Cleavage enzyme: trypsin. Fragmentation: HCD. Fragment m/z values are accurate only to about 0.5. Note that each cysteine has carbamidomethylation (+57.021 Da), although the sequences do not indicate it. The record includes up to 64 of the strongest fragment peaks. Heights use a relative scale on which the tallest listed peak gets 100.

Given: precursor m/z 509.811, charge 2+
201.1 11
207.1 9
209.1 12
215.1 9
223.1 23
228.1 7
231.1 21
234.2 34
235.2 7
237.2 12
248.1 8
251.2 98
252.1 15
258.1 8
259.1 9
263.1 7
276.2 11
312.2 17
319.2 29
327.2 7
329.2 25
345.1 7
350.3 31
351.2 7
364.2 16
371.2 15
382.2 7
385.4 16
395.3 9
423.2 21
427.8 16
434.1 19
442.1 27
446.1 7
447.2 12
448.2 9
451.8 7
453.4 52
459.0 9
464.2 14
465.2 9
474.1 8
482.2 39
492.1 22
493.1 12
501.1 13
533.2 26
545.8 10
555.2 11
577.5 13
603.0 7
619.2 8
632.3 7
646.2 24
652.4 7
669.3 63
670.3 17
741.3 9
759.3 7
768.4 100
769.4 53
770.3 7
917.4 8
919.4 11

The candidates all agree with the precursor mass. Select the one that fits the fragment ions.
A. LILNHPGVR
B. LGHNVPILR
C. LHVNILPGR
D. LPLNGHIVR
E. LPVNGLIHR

C, peptide LHVNILPGR.

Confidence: confident
Assigned peaks:
768.4 → y7
251.2 → b2
669.3 → y6
769.4 → y7 13C
453.4 → y8²⁺
350.3 → b3
442.1 → y4
329.2 → y3
223.1 → a2
670.3 → y6 13C
312.2 → y3-NH3
464.2 → b4
501.1 → precursor-H2O²⁺
577.5 → b5
447.2 → b4-NH3
555.2 → y5
215.1 → y2-NH3
351.2 → b3 13C
652.4 → y6-NH3
446.1 → b4-H2O